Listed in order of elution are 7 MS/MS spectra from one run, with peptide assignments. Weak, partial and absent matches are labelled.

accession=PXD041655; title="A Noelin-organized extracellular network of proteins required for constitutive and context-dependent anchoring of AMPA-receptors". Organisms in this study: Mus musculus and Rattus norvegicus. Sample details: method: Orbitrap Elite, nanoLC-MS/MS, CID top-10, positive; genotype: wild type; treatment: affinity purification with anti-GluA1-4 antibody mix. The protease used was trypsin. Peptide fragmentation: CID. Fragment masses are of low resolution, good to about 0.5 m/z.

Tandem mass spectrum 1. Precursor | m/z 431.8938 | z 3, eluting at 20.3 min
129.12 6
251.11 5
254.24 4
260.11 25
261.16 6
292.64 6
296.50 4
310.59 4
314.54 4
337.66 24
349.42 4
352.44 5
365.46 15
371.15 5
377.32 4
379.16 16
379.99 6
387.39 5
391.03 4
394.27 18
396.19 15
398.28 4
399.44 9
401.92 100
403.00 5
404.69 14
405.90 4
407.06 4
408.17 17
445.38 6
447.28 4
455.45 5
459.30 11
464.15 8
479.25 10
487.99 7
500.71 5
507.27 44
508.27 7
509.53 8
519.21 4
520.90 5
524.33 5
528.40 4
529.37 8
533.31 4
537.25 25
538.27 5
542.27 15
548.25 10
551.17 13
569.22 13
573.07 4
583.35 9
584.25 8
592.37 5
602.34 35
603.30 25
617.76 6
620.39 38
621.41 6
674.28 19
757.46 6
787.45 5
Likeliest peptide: RPPGVLHC(+57.02)TT(+27.99)K - likely, 65%; alternatively RPPGVLHC(+57.02)T(+27.99)TK - long shot, 25%
Positional isomers that this scan does not fully resolve.
Explained peaks (best match):
129.12 6 n/a
251.11 5 n/a
254.24 4 n/a
260.11 25 n/a
261.16 6 n/a
292.64 6 n/a
296.50 4 n/a
310.59 4 n/a
314.54 4 n/a
337.66 24 y5++
349.42 4 n/a
352.44 5 n/a
365.46 15 n/a
371.15 5 n/a
377.32 4 n/a
379.16 16 b7++
379.99 6 n/a
387.39 5 n/a
391.03 4 n/a
394.27 18 y6++
396.19 15 n/a
398.28 4 n/a
399.44 9 n/a
401.92 100 n/a
403.00 5 n/a
404.69 14 n/a
405.90 4 n/a
407.06 4 n/a
408.17 17 b4+
445.38 6 n/a
447.28 4 n/a
455.45 5 n/a
459.30 11 b8++
464.15 8 n/a
479.25 10 n/a
487.99 7 n/a
500.71 5 n/a
507.27 44 b5+
508.27 7 b5+ iso1
509.53 8 n/a
519.21 4 y4-H2O+
520.90 5 y9++
524.33 5 n/a
528.40 4 n/a
529.37 8 n/a
533.31 4 n/a
537.25 25 y4+
538.27 5 y4+ iso1
542.27 15 n/a
548.25 10 n/a
551.17 13 n/a
569.22 13 y10++
573.07 4 n/a
583.35 9 n/a
584.25 8 n/a
592.37 5 n/a
602.34 35 b6-H2O+
603.30 25 n/a
617.76 6 n/a
620.39 38 b6+
621.41 6 b6+ iso1
674.28 19 y5+
757.46 6 b7+
787.45 5 y6+

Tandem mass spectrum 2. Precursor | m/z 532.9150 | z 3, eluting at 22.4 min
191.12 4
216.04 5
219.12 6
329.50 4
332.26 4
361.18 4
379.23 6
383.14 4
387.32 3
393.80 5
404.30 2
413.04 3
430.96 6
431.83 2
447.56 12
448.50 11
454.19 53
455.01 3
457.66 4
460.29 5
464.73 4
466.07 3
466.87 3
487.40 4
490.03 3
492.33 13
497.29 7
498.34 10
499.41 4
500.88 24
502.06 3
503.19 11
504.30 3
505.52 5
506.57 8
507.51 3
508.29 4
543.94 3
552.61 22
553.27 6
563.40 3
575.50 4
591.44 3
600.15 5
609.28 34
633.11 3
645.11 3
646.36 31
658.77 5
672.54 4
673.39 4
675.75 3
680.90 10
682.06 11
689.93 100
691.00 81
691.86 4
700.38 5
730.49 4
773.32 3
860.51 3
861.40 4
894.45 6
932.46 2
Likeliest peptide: AFSPEHGPAQQN(+0.98)GQK - very likely, 85%; alternatively none of these - long shot, 15%
Explained peaks:
191.12 4 a2+
216.04 5 n/a
219.12 6 b2+
329.50 4 n/a
332.26 4 y3+
361.18 4 n/a
379.23 6 n/a
383.14 4 n/a
387.32 3 n/a
393.80 5 n/a
404.30 2 n/a
413.04 3 n/a
430.96 6 n/a
431.83 2 n/a
447.56 12 b9++ or y4+
448.50 11 n/a
454.19 53 n/a
455.01 3 n/a
457.66 4 n/a
460.29 5 n/a
464.73 4 y9++
466.07 3 n/a
466.87 3 n/a
487.40 4 n/a
490.03 3 n/a
492.33 13 n/a
497.29 7 n/a
498.34 10 n/a
499.41 4 n/a
500.88 24 n/a
502.06 3 n/a
503.19 11 n/a
504.30 3 n/a
505.52 5 n/a
506.57 8 n/a
507.51 3 n/a
508.29 4 n/a
543.94 3 n/a
552.61 22 n/a
553.27 6 n/a
563.40 3 n/a
575.50 4 n/a
591.44 3 n/a
600.15 5 n/a
609.28 34 n/a
633.11 3 n/a
645.11 3 n/a
646.36 31 y12++
658.77 5 n/a
672.54 4 n/a
673.39 4 n/a
675.75 3 n/a
680.90 10 y13-H2O++
682.06 11 n/a
689.93 100 y13++
691.00 81 n/a
691.86 4 n/a
700.38 5 n/a
730.49 4 n/a
773.32 3 n/a
860.51 3 n/a
861.40 4 n/a
894.45 6 b9+
932.46 2 n/a

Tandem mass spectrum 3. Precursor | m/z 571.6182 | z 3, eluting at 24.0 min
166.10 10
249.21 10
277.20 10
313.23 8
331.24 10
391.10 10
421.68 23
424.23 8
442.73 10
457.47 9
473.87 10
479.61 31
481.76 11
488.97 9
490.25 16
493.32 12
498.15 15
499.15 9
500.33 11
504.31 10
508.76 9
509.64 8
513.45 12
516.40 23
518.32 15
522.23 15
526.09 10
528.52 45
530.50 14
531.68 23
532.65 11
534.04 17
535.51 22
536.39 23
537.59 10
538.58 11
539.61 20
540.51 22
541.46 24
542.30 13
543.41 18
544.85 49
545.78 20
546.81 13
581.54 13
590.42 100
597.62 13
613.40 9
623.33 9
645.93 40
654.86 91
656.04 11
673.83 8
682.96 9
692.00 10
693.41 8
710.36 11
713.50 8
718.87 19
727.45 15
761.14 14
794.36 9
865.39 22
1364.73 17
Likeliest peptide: EFKESLHNNPAN(+0.98)RR - likely, 80%; alternatively EFKESLHN(+0.98)NPANRR - long shot, 20%
Positional isomers that this scan does not fully resolve.
Species: Mus musculus
Explained peaks (best match):
166.10 10 y2++
249.21 10 a2+
277.20 10 b2+
313.23 8 y2-H2O+
331.24 10 y2+
391.10 10 n/a
421.68 23 y7++
424.23 8 n/a
442.73 10 n/a
457.47 9 n/a
473.87 10 n/a
479.61 31 y12+++
481.76 11 n/a
488.97 9 n/a
490.25 16 y8++
493.32 12 b8++
498.15 15 n/a
499.15 9 n/a
500.33 11 y4-NH3+
504.31 10 n/a
508.76 9 n/a
509.64 8 n/a
513.45 12 n/a
516.40 23 n/a
518.32 15 n/a
522.23 15 n/a
526.09 10 n/a
528.52 45 y13+++
530.50 14 n/a
531.68 23 n/a
532.65 11 n/a
534.04 17 n/a
535.51 22 n/a
536.39 23 n/a
537.59 10 n/a
538.58 11 n/a
539.61 20 n/a
540.51 22 n/a
541.46 24 b9-H2O++
542.30 13 n/a
543.41 18 n/a
544.85 49 n/a
545.78 20 n/a
546.81 13 n/a
581.54 13 n/a
590.42 100 y10++
597.62 13 n/a
613.40 9 n/a
623.33 9 n/a
645.93 40 y11-H2O++
654.86 91 y11++
656.04 11 n/a
673.83 8 n/a
682.96 9 b12-H2O++
692.00 10 b12++
693.41 8 n/a
710.36 11 n/a
713.50 8 n/a
718.87 19 y12++
727.45 15 n/a
761.14 14 n/a
794.36 9 n/a
865.39 22 n/a
1364.73 17 n/a

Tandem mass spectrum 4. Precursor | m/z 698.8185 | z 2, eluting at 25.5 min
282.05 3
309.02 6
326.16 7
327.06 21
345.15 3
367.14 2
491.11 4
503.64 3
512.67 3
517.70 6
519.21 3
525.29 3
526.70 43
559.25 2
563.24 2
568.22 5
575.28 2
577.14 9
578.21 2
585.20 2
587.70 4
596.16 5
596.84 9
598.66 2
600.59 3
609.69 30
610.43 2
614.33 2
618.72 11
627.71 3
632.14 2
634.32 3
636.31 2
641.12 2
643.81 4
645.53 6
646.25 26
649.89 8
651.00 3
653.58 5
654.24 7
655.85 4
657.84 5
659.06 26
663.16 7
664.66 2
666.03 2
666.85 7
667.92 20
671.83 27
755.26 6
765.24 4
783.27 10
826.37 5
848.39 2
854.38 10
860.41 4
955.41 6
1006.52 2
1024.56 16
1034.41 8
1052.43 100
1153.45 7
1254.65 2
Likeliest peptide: AATTPTAT(+27.99)YNSDR - likely, 65%; alternatively AATTPTATYNS(+27.99)DR - long shot, 25%
Positional isomers that this scan does not fully resolve.
Species: Mus musculus
Explained peaks (best match):
282.05 3 n/a
309.02 6 n/a
326.16 7 n/a
327.06 21 b4-H2O+
345.15 3 b4+
367.14 2 n/a
491.11 4 y4+
503.64 3 n/a
512.67 3 n/a
517.70 6 n/a
519.21 3 n/a
525.29 3 b6-H2O+
526.70 43 y9++
559.25 2 n/a
563.24 2 n/a
568.22 5 n/a
575.28 2 n/a
577.14 9 y10++
578.21 2 n/a
585.20 2 n/a
587.70 4 n/a
596.16 5 n/a
596.84 9 n/a
598.66 2 n/a
600.59 3 n/a
609.69 30 n/a
610.43 2 n/a
614.33 2 b7+
618.72 11 y11-H2O++
627.71 3 y11++
632.14 2 n/a
634.32 3 n/a
636.31 2 n/a
641.12 2 n/a
643.81 4 n/a
645.53 6 n/a
646.25 26 n/a
649.89 8 n/a
651.00 3 n/a
653.58 5 n/a
654.24 7 y5+
655.85 4 n/a
657.84 5 n/a
659.06 26 n/a
663.16 7 n/a
664.66 2 n/a
666.03 2 n/a
666.85 7 n/a
667.92 20 n/a
671.83 27 n/a
755.26 6 n/a
765.24 4 y6-H2O+
783.27 10 y6+
826.37 5 n/a
848.39 2 n/a
854.38 10 y7+
860.41 4 n/a
955.41 6 y8+
1006.52 2 n/a
1024.56 16 n/a
1034.41 8 y9-H2O+
1052.43 100 y9+
1153.45 7 y10+
1254.65 2 y11+

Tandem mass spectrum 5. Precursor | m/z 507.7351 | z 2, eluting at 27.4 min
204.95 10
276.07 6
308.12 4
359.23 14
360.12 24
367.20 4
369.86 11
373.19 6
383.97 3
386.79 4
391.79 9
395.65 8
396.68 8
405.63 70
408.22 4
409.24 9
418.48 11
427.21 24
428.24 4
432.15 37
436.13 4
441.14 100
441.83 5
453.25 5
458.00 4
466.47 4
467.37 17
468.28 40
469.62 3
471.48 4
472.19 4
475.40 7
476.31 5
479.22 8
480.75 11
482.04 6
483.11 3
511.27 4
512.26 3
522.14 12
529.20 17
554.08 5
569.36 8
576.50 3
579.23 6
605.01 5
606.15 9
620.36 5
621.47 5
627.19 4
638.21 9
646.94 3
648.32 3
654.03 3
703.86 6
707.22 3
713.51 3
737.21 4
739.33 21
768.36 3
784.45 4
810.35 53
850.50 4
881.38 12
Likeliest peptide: AHVTLGC(+57.02)AAD - near certain, 99%
Cleavage: one end was not made by the enzyme
Explained peaks:
204.95 10 y2+
276.07 6 y3+
308.12 4 b3+
359.23 14 n/a
360.12 24 n/a
367.20 4 n/a
369.86 11 n/a
373.19 6 n/a
383.97 3 n/a
386.79 4 n/a
391.79 9 n/a
395.65 8 n/a
396.68 8 n/a
405.63 70 b8++
408.22 4 n/a
409.24 9 b4+
418.48 11 n/a
427.21 24 n/a
428.24 4 n/a
432.15 37 n/a
436.13 4 y4+
441.14 100 b9++
441.83 5 n/a
453.25 5 n/a
458.00 4 n/a
466.47 4 n/a
467.37 17 n/a
468.28 40 n/a
469.62 3 n/a
471.48 4 n/a
472.19 4 n/a
475.40 7 n/a
476.31 5 n/a
479.22 8 n/a
480.75 11 n/a
482.04 6 n/a
483.11 3 n/a
511.27 4 n/a
512.26 3 n/a
522.14 12 b5+
529.20 17 n/a
554.08 5 n/a
569.36 8 n/a
576.50 3 n/a
579.23 6 b6+
605.01 5 n/a
606.15 9 y6+
620.36 5 n/a
621.47 5 n/a
627.19 4 n/a
638.21 9 n/a
646.94 3 n/a
648.32 3 n/a
654.03 3 n/a
703.86 6 n/a
707.22 3 y7+
713.51 3 n/a
737.21 4 n/a
739.33 21 b7+
768.36 3 n/a
784.45 4 n/a
810.35 53 b8+
850.50 4 n/a
881.38 12 b9+

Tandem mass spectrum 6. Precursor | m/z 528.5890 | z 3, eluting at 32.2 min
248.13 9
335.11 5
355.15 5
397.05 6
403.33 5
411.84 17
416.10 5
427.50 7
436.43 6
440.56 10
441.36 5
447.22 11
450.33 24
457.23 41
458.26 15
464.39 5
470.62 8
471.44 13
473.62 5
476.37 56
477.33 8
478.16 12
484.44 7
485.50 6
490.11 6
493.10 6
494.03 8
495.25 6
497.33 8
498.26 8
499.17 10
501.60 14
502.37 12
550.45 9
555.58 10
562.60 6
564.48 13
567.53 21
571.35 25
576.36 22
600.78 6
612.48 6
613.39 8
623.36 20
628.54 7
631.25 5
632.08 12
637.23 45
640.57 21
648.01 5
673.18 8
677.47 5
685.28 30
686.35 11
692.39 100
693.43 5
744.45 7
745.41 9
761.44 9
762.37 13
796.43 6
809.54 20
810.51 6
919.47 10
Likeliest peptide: (+27.99)-EFKESLHNNPANR - likely, 80%; alternatively none of these - long shot, 20%
Explained peaks:
248.13 9 n/a
335.11 5 n/a
355.15 5 n/a
397.05 6 n/a
403.33 5 n/a
411.84 17 y7++
416.10 5 n/a
427.50 7 n/a
436.43 6 n/a
440.56 10 n/a
441.36 5 n/a
447.22 11 n/a
450.33 24 b7++
457.23 41 y4+
458.26 15 y4+ iso1
464.39 5 n/a
470.62 8 n/a
471.44 13 n/a
473.62 5 n/a
476.37 56 y12+++
477.33 8 n/a
478.16 12 n/a
484.44 7 n/a
485.50 6 n/a
490.11 6 n/a
493.10 6 n/a
494.03 8 n/a
495.25 6 n/a
497.33 8 n/a
498.26 8 n/a
499.17 10 n/a
501.60 14 n/a
502.37 12 n/a
550.45 9 n/a
555.58 10 n/a
562.60 6 n/a
564.48 13 b9++
567.53 21 n/a
571.35 25 y5+
576.36 22 y10++
600.78 6 n/a
612.48 6 n/a
613.39 8 n/a
623.36 20 n/a
628.54 7 n/a
631.25 5 n/a
632.08 12 n/a
637.23 45 n/a
640.57 21 y11++
648.01 5 n/a
673.18 8 n/a
677.47 5 n/a
685.28 30 y6+
686.35 11 y6+ iso1
692.39 100 n/a
693.43 5 n/a
744.45 7 n/a
745.41 9 n/a
761.44 9 n/a
762.37 13 b6+
796.43 6 n/a
809.54 20 n/a
810.51 6 n/a
919.47 10 n/a

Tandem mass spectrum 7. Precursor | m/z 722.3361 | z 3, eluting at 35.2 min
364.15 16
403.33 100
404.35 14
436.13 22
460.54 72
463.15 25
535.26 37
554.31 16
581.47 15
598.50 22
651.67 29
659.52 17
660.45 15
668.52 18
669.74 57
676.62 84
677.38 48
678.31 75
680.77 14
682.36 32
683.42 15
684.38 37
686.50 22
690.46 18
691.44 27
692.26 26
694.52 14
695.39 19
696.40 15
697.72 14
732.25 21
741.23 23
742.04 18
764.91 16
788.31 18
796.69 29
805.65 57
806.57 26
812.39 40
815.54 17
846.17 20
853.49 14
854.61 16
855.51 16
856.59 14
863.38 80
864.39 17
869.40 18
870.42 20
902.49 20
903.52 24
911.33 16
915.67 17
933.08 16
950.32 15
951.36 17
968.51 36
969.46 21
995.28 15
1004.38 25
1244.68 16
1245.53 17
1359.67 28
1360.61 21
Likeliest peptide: NPARDEEGVFEN(+0.98)NRVTC(+57.02)R isolated at M+1 - likely, 80%; alternatively NPARDEEGVFENN(+0.98)RVTC(+57.02)R isolated at M+1 - long shot, 5%
Explained peaks (best match):
364.15 16 n/a
403.33 100 y6++
404.35 14 n/a
436.13 22 y3+
460.54 72 n/a
463.15 25 n/a
535.26 37 y4+
554.31 16 b5+
581.47 15 n/a
598.50 22 n/a
651.67 29 n/a
659.52 17 n/a
660.45 15 n/a
668.52 18 n/a
669.74 57 n/a
676.62 84 y11++
677.38 48 n/a
678.31 75 n/a
680.77 14 n/a
682.36 32 n/a
683.42 15 n/a
684.38 37 y17+++
686.50 22 n/a
690.46 18 n/a
691.44 27 y5+
692.26 26 n/a
694.52 14 n/a
695.39 19 n/a
696.40 15 n/a
697.72 14 n/a
732.25 21 n/a
741.23 23 n/a
742.04 18 n/a
764.91 16 n/a
788.31 18 n/a
796.69 29 n/a
805.65 57 y6+ or y13++
806.57 26 n/a
812.39 40 b7+
815.54 17 b14++
846.17 20 n/a
853.49 14 n/a
854.61 16 y14-H2O++
855.51 16 n/a
856.59 14 n/a
863.38 80 y14++
864.39 17 n/a
869.40 18 b8+
870.42 20 n/a
902.49 20 y7-H2O+
903.52 24 y7-NH3+
911.33 16 n/a
915.67 17 b16++
933.08 16 n/a
950.32 15 n/a
951.36 17 n/a
968.51 36 b9+
969.46 21 b9+ iso1
995.28 15 n/a
1004.38 25 n/a
1244.68 16 b11+
1245.53 17 n/a
1359.67 28 b12+
1360.61 21 b12+ iso1